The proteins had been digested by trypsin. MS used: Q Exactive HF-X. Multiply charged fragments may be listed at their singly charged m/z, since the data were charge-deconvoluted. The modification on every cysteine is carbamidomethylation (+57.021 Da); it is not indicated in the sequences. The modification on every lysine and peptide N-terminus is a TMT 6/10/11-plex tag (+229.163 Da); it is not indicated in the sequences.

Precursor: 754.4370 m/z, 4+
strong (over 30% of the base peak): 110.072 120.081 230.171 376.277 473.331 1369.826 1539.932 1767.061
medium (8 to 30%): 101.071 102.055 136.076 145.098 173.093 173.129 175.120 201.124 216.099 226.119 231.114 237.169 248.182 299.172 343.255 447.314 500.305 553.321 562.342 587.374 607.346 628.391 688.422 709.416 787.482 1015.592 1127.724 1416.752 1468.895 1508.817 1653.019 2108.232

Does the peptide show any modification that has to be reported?
Nope.

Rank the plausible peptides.
  LIGDAAKNQVALNPQNTVFDAK: high, 99%

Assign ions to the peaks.
ion	m/z
y(1)	376.28
y(2)	447.31
y(3)	562.34
y(4)	709.42
b(1)	343.26
b(4)	628.39
b(7)	1127.72
b(9)	1369.83
b(10)	1468.90
b(11)	1539.93
b(12)	1653.02
b(13)	1767.06
int QVA	299.17
imm(Q)	101.07
imm(F)	120.08
tag ion	230.17

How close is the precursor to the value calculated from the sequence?
Expected m/z 754.4365; deviation +0.7 ppm.

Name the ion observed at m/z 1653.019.
m/z: 1653.019 | Ion: b(12) | Description: the first 12 residues (LIGDAAKNQVAL), charge 1+